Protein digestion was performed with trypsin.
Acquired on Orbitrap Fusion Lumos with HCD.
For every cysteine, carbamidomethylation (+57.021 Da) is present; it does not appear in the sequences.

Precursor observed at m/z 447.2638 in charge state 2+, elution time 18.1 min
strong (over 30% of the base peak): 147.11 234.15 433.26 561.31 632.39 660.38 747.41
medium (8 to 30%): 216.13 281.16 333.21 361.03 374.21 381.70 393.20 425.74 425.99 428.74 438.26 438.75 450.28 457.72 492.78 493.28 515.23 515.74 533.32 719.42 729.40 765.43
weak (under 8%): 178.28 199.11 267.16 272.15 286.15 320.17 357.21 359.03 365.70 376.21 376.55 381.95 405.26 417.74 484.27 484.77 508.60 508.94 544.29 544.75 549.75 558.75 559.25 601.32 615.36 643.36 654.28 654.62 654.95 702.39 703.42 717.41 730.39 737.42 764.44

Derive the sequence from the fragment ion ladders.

Given a precursor m/z of 447.2638 and a charge of 2+, the neutral mass equals 892.513 Da.

y ions, from the C-terminus, starting at water plus a proton (19.018):
y1 147.11: +128.09 = K
y2 234.15: +87.04 = S
y3 333.21: +99.06 = V
y? 737.42: +404.21 = a gap (residues unknown)
Spacing between the final y ion and MH+: 156.10 = R

Stepping through the b ions from the N-terminus, beginning from a proton (1.007):
b2 320.17: +319.16 = possibly R + Y (order not shown)
b3 433.26: +113.09 = L/I
b4 561.31: +128.05 = Q
b5 660.38: +99.07 = V
b6 747.41: +87.03 = S
From the last b ion to the whole peptide (MH+ - H2O): 128.10 = K

Given the precursor mass, the b ion at 320.17 and the y ion at 737.42 break bonds that are 163.06 apart: Y

RYLQVSK is the matched peptide, and its calculated mass is 892.513 Da. The steps do not tell L from I, so the letters chosen there are not shown by the ladders.

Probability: 99%
Peak identities:
- 147.11: y1
- 216.13: y2-H2O
- 234.15: y2
- 272.15: b4-H2O^2
- 281.16: b4^2
- 320.17: b2
- 333.21: y3
- 365.70: b6-NH3^2
- 374.21: b6^2
- 405.26: a3
- 433.26: b3
- 438.26: precursor-H2O^2
- 438.75: precursor-NH3^2
- 533.32: a4
- 544.29: b4-NH3
- 561.31: b4
- 632.39: a5
- 643.36: b5-NH3
- 660.38: b5
- 719.42: a6
- 729.40: b6-H2O
- 730.39: b6-NH3
- 737.42: y6
- 747.41: b6